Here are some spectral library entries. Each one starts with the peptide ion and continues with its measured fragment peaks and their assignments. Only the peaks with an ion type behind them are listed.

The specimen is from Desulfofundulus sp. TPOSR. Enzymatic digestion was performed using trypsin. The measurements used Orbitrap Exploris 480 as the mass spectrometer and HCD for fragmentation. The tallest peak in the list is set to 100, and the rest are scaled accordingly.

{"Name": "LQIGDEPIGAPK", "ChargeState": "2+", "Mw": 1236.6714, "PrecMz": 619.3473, "masses": [101.072, 129.103, 147.113, 214.156, 225.125, 242.151, 244.167, 315.203, 339.205, 355.235, 372.226, 498.777, 553.798, 582.366, 711.407, 725.385, 753.383, 826.430, 883.456, 996.541, 1107.581], "heights": [3, 16, 3, 11, 21, 84, 21, 3, 5, 4, 14, 3, 13, 27, 15, 3, 15, 8, 67, 100, 10], "label": ["imm. Q", "y1-H2O", "y1", "a2", "b2-NH3", "b2", "y2", "y3", "internal PIGA", "b3", "y4", "y10²⁺", "y11-H2O²⁺", "y6", "y7", "a7", "b7", "y8", "y9", "y10", "y11-NH3"]}
Reliability: 0.99

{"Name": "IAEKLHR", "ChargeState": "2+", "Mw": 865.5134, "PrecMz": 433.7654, "masses": [110.072, 157.134, 158.093, 175.120, 185.129, 312.179, 332.700, 341.706, 377.222, 425.268, 553.361, 555.352, 682.400, 753.443], "heights": [14, 9, 9, 100, 12, 6, 8, 6, 33, 8, 15, 6, 29, 28], "label": ["imm. H", "a2", "y1-NH3", "y1", "b2", "y2", "y5-H2O²⁺", "y5²⁺", "y6²⁺", "y3", "y4", "b5", "y5", "y6"]}
Reliability: 0.99

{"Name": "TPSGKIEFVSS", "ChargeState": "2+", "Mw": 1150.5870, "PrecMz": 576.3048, "masses": [102.056, 106.051, 120.081, 171.114, 175.072, 193.083, 199.109, 430.732, 471.256, 525.783, 713.383, 860.460, 953.510, 959.529], "heights": [21, 37, 59, 50, 45, 100, 41, 14, 18, 15, 27, 58, 14, 50], "label": ["imm. E", "y1", "imm. F", "a2", "y2-H2O", "y2", "b2", "b8²⁺", "b5", "y10²⁺", "b7", "b8", "y9", "b9"]}
Reliability: 0.99

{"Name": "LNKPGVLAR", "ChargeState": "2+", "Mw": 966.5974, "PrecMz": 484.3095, "masses": [175.120, 200.141, 211.109, 228.135, 243.146, 254.152, 306.696, 338.221, 339.202, 359.240, 362.231, 367.237, 370.744, 427.767, 475.795, 515.332, 595.361, 612.385, 740.480, 854.520], "heights": [3, 2, 3, 6, 9, 1, 4, 1, 4, 2, 2, 1, 11, 4, 6, 7, 2, 100, 9, 2], "label": ["y1", "a2", "b2-NH3", "b2", "internal NK", "internal PGV", "y6²⁺", "b3-H2O", "b3-NH3", "y3", "y7-NH3²⁺", "internal PGVL", "y7²⁺", "y8²⁺", "precursor-NH3²⁺", "y5", "y6-NH3", "y6", "y7", "y8"]}
Reliability: 0.99

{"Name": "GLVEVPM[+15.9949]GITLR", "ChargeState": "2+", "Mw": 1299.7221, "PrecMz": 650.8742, "masses": [104.054, 143.118, 171.114, 175.120, 201.125, 229.120, 270.183, 328.188, 370.231, 371.231, 381.217, 389.254, 399.226, 402.228, 451.761, 470.299, 498.296, 559.361, 706.397, 739.451, 803.448, 838.523, 902.516, 967.562, 1031.560, 1130.626], "heights": [2, 10, 16, 5, 6, 21, 25, 4, 3, 10, 4, 4, 33, 35, 6, 7, 4, 4, 4, 68, 100, 10, 17, 13, 21, 2], "label": ["imm. M", "a2", "b2", "y1", "internal VE-CO", "internal VE", "b3", "internal VEV", "y7-CH4SO²⁺", "a4", "b4-H2O", "y3", "b4", "y7²⁺", "y8²⁺", "a5", "b5", "y5", "y6", "y7-CH4SO", "y7", "y8-CH4SO", "y8", "y9-CH4SO", "y9", "y10"]}
Reliability: 0.99